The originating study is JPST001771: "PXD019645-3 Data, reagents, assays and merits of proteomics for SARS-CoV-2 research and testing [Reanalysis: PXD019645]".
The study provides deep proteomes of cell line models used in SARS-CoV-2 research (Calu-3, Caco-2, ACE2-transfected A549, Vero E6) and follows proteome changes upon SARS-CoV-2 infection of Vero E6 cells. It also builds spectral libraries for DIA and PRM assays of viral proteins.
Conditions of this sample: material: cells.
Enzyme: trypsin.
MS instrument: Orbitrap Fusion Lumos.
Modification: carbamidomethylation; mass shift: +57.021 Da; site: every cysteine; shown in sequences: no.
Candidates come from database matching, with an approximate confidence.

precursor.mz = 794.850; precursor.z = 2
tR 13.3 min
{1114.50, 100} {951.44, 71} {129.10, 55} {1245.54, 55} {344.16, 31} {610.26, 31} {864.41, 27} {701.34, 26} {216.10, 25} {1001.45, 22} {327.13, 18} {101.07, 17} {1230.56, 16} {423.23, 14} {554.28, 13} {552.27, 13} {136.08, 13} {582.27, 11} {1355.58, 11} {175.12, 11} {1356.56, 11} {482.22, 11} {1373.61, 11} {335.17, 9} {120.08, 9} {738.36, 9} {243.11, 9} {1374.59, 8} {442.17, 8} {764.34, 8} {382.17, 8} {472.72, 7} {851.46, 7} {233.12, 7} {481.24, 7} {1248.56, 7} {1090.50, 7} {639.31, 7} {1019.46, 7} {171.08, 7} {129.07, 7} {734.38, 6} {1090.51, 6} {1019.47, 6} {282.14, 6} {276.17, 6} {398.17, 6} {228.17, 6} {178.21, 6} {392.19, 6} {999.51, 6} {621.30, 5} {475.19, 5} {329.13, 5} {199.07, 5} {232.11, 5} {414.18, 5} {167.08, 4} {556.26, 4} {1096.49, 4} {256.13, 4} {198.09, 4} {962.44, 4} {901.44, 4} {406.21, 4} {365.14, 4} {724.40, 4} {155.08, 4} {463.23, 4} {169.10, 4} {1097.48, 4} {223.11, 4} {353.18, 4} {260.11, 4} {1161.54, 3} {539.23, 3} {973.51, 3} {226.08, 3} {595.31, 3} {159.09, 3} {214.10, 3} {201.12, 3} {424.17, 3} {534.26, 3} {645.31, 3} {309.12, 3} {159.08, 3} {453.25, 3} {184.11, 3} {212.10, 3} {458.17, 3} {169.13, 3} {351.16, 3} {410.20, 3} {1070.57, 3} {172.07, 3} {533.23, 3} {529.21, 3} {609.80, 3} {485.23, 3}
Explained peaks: 101.07: Q immonium; 120.08: F immonium; 136.08: Y immonium; 175.12: y1; 198.09: b2-H2O; 199.07: b2-NH3; 216.10: b2; 232.11: int. QM-CO; 243.11: int. NQ; 260.11: int. QM; 276.17: y2; 327.13: b3-NH3; 344.16: b3; 406.21: y3-NH3; 423.23: y3; 458.17: b4-NH3; 475.19: b4; 529.21: int. SYFM; 554.28: y4; 701.34: y5; 864.41: y6; 951.44: y7; 1096.49: y8-H2O; 1097.48: y8-NH3; 1114.50: y8; 1245.54: y9; 1355.58: y10-H2O; 1356.56: y10-NH3; 1373.61: y10
Possible sequences:
#1 TNQMYSYFMFTR	confident, 99%
Calculated mass: 1587.6850 Da; Intensity explained: 52%; Bond coverage: 10 of 11; Precursor neutral mass: 1587.685 Da; Order not fixed by the main ion series: T1-N2